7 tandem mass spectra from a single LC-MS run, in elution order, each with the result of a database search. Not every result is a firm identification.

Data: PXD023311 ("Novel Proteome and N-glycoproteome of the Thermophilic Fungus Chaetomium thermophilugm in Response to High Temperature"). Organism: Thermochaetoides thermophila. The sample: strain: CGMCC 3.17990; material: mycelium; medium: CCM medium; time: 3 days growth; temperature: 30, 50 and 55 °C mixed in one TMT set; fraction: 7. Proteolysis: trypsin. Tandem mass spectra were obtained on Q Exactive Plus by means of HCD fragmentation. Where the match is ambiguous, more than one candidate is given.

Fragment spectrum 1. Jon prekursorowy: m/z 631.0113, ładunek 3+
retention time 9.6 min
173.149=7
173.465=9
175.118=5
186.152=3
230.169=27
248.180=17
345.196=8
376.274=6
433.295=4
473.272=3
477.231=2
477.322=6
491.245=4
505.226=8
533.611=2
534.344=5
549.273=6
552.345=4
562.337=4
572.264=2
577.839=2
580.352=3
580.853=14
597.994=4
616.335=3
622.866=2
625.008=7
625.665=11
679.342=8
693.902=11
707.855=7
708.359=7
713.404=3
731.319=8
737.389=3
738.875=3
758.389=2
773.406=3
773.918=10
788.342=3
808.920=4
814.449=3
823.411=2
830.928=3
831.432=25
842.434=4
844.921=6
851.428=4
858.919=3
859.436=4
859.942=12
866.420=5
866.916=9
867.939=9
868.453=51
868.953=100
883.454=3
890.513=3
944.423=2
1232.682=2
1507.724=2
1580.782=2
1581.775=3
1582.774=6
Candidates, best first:
* (+229.16)-DC(+57.02)PEGPK(+229.16)D(+57.02)TK(+229.16) (leaning, 70%)
Matched peaks:
173.149=7 ?
173.465=9 ?
175.118=5 ?
186.152=3 ?
230.169=27 intact tag
248.180=17 ?
345.196=8 b1+
376.274=6 y1+
433.295=4 ?
473.272=3 ?
477.231=2 a2+
477.322=6 y2+
491.245=4 ?
505.226=8 b2+
533.611=2 ?
534.344=5 ?
549.273=6 ?
552.345=4 y5++
562.337=4 ?
572.264=2 ?
577.839=2 ?
580.352=3 ?
580.853=14 y6++
597.994=4 ?
616.335=3 ?
622.866=2 ?
625.008=7 precursor-H2O+++
625.665=11 ?
679.342=8 ?
693.902=11 y8++
707.855=7 b8++
708.359=7 b8++ 13C
713.404=3 ?
731.319=8 b4+
737.389=3 ?
738.875=3 ?
758.389=2 ?
773.406=3 ?
773.918=10 y9++
788.342=3 b5+
808.920=4 ?
814.449=3 ?
823.411=2 ?
830.928=3 ?
831.432=25 ?
842.434=4 ?
844.921=6 ?
851.428=4 ?
858.919=3 ?
859.436=4 ?
859.942=12 ?
866.420=5 ?
866.916=9 ?
867.939=9 ?
868.453=51 ?
868.953=100 ?
883.454=3 ?
890.513=3 ?
944.423=2 ?
1232.682=2 ?
1507.724=2 ?
1580.782=2 ?
1581.775=3 ?
1582.774=6 ?

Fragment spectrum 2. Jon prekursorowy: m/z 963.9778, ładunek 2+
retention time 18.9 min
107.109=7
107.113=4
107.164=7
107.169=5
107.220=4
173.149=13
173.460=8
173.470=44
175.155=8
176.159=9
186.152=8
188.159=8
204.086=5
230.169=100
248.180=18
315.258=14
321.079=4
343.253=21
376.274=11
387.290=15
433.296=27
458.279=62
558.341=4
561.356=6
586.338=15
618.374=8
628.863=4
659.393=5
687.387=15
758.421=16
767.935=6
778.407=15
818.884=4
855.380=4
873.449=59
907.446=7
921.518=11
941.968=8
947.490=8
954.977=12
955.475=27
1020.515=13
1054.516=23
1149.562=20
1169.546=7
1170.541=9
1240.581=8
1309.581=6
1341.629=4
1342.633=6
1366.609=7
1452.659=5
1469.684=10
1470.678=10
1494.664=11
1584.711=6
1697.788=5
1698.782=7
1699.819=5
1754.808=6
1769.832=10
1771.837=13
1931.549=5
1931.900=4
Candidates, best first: no confident match

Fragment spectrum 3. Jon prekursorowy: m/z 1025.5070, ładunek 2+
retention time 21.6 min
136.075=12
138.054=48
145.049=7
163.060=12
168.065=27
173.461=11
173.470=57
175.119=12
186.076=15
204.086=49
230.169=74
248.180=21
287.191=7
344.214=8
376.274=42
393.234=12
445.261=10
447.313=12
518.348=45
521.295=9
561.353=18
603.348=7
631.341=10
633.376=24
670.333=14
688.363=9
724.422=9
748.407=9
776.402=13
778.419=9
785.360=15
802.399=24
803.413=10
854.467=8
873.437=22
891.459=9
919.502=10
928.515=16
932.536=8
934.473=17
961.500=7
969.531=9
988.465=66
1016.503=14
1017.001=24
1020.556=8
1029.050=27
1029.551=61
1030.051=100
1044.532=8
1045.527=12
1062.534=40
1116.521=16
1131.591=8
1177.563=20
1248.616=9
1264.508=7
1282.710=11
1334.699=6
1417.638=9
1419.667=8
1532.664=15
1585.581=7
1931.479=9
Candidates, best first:
* (+229.16)-GGTWGNAN(+0.98)QWDDAAK(+229.16) (confident, 99%)
Calculated mass: 2048.9958 Da | Precursor mass error: +1.8 ppm | Order not fixed by the main ion series: none
Matched peaks:
136.075=12 ?
138.054=48 ?
145.049=7 ?
163.060=12 ?
168.065=27 ?
173.461=11 ?
173.470=57 ?
175.119=12 ?
186.076=15 ?
204.086=49 ?
230.169=74 intact tag
248.180=21 ?
287.191=7 b1+
344.214=8 b2+
376.274=42 y1+
393.234=12 ?
445.261=10 b3+
447.313=12 y2+
518.348=45 y3+
521.295=9 ?
561.353=18 ?
603.348=7 a4+
631.341=10 b4+
633.376=24 y4+
670.333=14 ?
688.363=9 b5+
724.422=9 ?
748.407=9 y5+
776.402=13 ?
778.419=9 ?
785.360=15 ?
802.399=24 b6+
803.413=10 ?
854.467=8 ?
873.437=22 b7+
891.459=9 ?
919.502=10 ?
928.515=16 ?
932.536=8 ?
934.473=17 y6+
961.500=7 ?
969.531=9 ?
988.465=66 b8+
1016.503=14 precursor-H2O++
1017.001=24 precursor-NH3++
1020.556=8 ?
1029.050=27 ?
1029.551=61 ?
1030.051=100 ?
1044.532=8 y7-H2O+
1045.527=12 y7-NH3+
1062.534=40 y7+
1116.521=16 b9+
1131.591=8 ?
1177.563=20 y8+
1248.616=9 y9+
1264.508=7 ?
1282.710=11 ?
1334.699=6 ?
1417.638=9 b11+
1419.667=8 y11+
1532.664=15 b12+
1585.581=7 ?
1931.479=9 ?

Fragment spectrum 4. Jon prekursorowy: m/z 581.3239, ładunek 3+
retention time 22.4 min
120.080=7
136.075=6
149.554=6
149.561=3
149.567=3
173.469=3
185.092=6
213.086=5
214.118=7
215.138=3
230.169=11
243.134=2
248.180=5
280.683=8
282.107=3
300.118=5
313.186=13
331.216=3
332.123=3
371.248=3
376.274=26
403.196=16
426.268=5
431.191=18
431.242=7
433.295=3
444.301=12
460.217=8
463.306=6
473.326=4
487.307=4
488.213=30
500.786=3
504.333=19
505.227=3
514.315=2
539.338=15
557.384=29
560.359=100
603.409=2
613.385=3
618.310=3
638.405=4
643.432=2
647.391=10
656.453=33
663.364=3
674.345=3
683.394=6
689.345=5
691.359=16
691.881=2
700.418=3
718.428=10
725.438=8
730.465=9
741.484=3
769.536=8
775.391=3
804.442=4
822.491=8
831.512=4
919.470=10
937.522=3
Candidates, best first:
* (+229.16)-GGSPYIDPSVYK(+229.16) isolated at M+1 (confident, 99%)
Calculated mass: 1739.9500 Da | Order not fixed by the main ion series: G1-S3, P4-Y5
Matched peaks:
120.080=7 ?
136.075=6 imm Y
149.554=6 ?
149.561=3 ?
149.567=3 ?
173.469=3 ?
185.092=6 ?
213.086=5 ?
214.118=7 ?
215.138=3 ?
230.169=11 intact tag
243.134=2 ?
248.180=5 ?
280.683=8 ?
282.107=3 ?
300.118=5 ?
313.186=13 ?
331.216=3 ?
332.123=3 ?
371.248=3 ?
376.274=26 y1+
403.196=16 ?
426.268=5 ?
431.191=18 ?
431.242=7 b3+
433.295=3 ?
444.301=12 ?
460.217=8 ?
463.306=6 ?
473.326=4 ?
487.307=4 ?
488.213=30 ?
500.786=3 ?
504.333=19 ?
505.227=3 ?
514.315=2 ?
539.338=15 y2+
557.384=29 ?
560.359=100 ?
603.409=2 ?
613.385=3 ?
618.310=3 ?
638.405=4 y3+
643.432=2 ?
647.391=10 ?
656.453=33 ?
663.364=3 a5+
674.345=3 ?
683.394=6 ?
689.345=5 ?
691.359=16 b5+
691.881=2 ?
700.418=3 ?
718.428=10 ?
725.438=8 y4+
730.465=9 ?
741.484=3 ?
769.536=8 ?
775.391=3 ?
804.442=4 b6+
822.491=8 y5+
831.512=4 ?
919.470=10 b7+
937.522=3 y6+

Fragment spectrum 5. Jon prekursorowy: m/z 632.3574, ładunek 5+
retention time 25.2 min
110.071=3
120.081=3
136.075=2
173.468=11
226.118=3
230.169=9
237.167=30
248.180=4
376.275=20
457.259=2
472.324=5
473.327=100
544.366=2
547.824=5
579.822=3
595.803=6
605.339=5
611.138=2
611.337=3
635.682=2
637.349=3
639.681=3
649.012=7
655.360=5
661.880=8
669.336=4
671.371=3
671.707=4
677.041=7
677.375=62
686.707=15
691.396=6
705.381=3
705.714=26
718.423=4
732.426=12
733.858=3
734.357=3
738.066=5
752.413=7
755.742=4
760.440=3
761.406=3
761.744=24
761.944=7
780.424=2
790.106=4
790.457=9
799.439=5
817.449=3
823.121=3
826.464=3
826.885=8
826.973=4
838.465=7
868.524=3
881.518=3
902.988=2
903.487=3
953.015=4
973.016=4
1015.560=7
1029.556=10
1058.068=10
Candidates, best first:
* (+229.16)-FVGSAVVGC(+57.02)K(+229.16)PDEM(+57.02)GIGPALAIPK(+229.16) (doubtful, 25%)
* (+229.16)-FVGSAVVGC(+57.02)K(+229.16)PDE(+57.02)MGIGPALAIPK(+229.16) (doubtful, 5%)
Matched peaks (best match):
110.071=3 ?
120.081=3 imm F
136.075=2 ?
173.468=11 ?
226.118=3 int. GPA
230.169=9 intact tag
237.167=30 y2++
248.180=4 ?
376.275=20 y1+
457.259=2 ?
472.324=5 ?
473.327=100 y2+
544.366=2 ?
547.824=5 ?
579.822=3 ?
595.803=6 ?
605.339=5 ?
611.138=2 ?
611.337=3 ?
635.682=2 ?
637.349=3 ?
639.681=3 ?
649.012=7 ?
655.360=5 ?
661.880=8 ?
669.336=4 ?
671.371=3 ?
671.707=4 ?
677.041=7 ?
677.375=62 ?
686.707=15 ?
691.396=6 b5+
705.381=3 ?
705.714=26 ?
718.423=4 ?
732.426=12 b10++
733.858=3 ?
734.357=3 ?
738.066=5 y16+++
752.413=7 ?
755.742=4 ?
760.440=3 ?
761.406=3 ?
761.744=24 ?
761.944=7 ?
780.424=2 ?
790.106=4 y18+++
790.457=9 b6+
799.439=5 y13++
817.449=3 ?
823.121=3 y19+++
826.464=3 ?
826.885=8 ?
826.973=4 ?
838.465=7 b12++
868.524=3 ?
881.518=3 ?
902.988=2 b13++
903.487=3 b13++ 13C
953.015=4 ?
973.016=4 ?
1015.560=7 ?
1029.556=10 ?
1058.068=10 ?

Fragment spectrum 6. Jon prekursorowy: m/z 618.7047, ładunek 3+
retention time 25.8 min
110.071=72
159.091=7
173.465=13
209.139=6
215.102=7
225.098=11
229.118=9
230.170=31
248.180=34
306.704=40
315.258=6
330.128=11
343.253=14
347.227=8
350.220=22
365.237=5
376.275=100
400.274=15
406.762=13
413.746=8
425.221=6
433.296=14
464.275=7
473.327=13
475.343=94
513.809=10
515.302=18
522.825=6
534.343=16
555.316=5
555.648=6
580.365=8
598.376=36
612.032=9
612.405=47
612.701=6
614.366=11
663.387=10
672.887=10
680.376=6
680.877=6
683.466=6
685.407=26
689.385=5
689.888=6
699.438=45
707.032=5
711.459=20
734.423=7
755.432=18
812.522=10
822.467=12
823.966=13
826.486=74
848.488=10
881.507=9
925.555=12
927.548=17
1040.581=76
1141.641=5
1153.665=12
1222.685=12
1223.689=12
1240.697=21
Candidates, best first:
* (+229.16)-LGPTIDVDLSHVK(+229.16) isolated at M+2 (confident, 99%)
Calculated mass: 1851.0871 Da | Order not fixed by the main ion series: P3-T4
Matched peaks:
110.071=72 imm H
159.091=7 ?
173.465=13 ?
209.139=6 ?
215.102=7 int. DV
225.098=11 int. SH
229.118=9 int. ID
230.170=31 intact tag
248.180=34 ?
306.704=40 y3++
315.258=6 a1+
330.128=11 int. DVD
343.253=14 b1+
347.227=8 ?
350.220=22 y4++
365.237=5 ?
376.275=100 y1+
400.274=15 b2+
406.762=13 y5++
413.746=8 ?
425.221=6 ?
433.296=14 ?
464.275=7 y6++
473.327=13 ?
475.343=94 y2+
513.809=10 y7++
515.302=18 ?
522.825=6 ?
534.343=16 ?
555.316=5 ?
555.648=6 ?
580.365=8 b4-H2O+
598.376=36 b4+
612.032=9 precursor-H2O+++
612.405=47 y3+
612.701=6 ?
614.366=11 ?
663.387=10 ?
672.887=10 ?
680.376=6 b11-H2O++
680.877=6 b11-H2O++ 13C
683.466=6 a5+
685.407=26 ?
689.385=5 b11++
689.888=6 b11++ 13C
699.438=45 y4+
707.032=5 ?
711.459=20 b5+
734.423=7 ?
755.432=18 y12++
812.522=10 y5+
822.467=12 ?
823.966=13 ?
826.486=74 b6+
848.488=10 ?
881.507=9 ?
925.555=12 b7+
927.548=17 y6+
1040.581=76 b8+
1141.641=5 y8+
1153.665=12 b9+
1222.685=12 b10-H2O+
1223.689=12 b10-H2O+ 13C
1240.697=21 b10+

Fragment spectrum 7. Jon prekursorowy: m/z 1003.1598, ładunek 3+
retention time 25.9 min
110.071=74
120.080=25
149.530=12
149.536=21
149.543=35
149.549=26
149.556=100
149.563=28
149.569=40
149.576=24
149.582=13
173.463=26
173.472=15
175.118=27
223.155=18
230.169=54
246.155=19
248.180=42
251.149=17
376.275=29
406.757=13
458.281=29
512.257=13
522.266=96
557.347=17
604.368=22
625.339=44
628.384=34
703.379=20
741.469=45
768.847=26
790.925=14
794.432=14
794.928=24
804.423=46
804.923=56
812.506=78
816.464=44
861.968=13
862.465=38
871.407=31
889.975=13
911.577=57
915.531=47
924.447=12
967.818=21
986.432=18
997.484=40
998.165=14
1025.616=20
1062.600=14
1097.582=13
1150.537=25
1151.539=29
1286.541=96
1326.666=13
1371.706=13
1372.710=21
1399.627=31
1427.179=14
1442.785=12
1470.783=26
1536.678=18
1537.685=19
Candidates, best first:
* (+229.16)-IDVALAVNC(+57.02)EGVHIGQDDMDIHEAR isolated at M+1 (confident, 99%)
Calculated mass: 3005.4538 Da | Order not fixed by the main ion series: I1-D2, C9-G11, G15-D17, M19-D20, H22-E23
Matched peaks:
110.071=74 imm H
120.080=25 ?
149.530=12 ?
149.536=21 ?
149.543=35 ?
149.549=26 ?
149.556=100 ?
149.563=28 ?
149.569=40 ?
149.576=24 ?
149.582=13 ?
173.463=26 ?
173.472=15 ?
175.118=27 y1+
223.155=18 ?
230.169=54 intact tag
246.155=19 y2+
248.180=42 ?
251.149=17 ?
376.275=29 ?
406.757=13 ?
458.281=29 b2+
512.257=13 y4+
522.266=96 ?
557.347=17 b3+
604.368=22 ?
625.339=44 y5+
628.384=34 b4+
703.379=20 ?
741.469=45 b5+
768.847=26 y13++
790.925=14 ?
794.432=14 ?
794.928=24 ?
804.423=46 b13++
804.923=56 b13++ 13C
812.506=78 b6+
816.464=44 ?
861.968=13 ?
862.465=38 ?
871.407=31 y7+
889.975=13 ?
911.577=57 b7+
915.531=47 ?
924.447=12 ?
967.818=21 ?
986.432=18 y8+
997.484=40 ?
998.165=14 ?
1025.616=20 b8+
1062.600=14 ?
1097.582=13 ?
1150.537=25 ?
1151.539=29 ?
1286.541=96 y11+
1326.666=13 ?
1371.706=13 b11+
1372.710=21 b11+ 13C
1399.627=31 y12+
1427.179=14 ?
1442.785=12 a12+
1470.783=26 b12+
1536.678=18 y13+
1537.685=19 y13+ 13C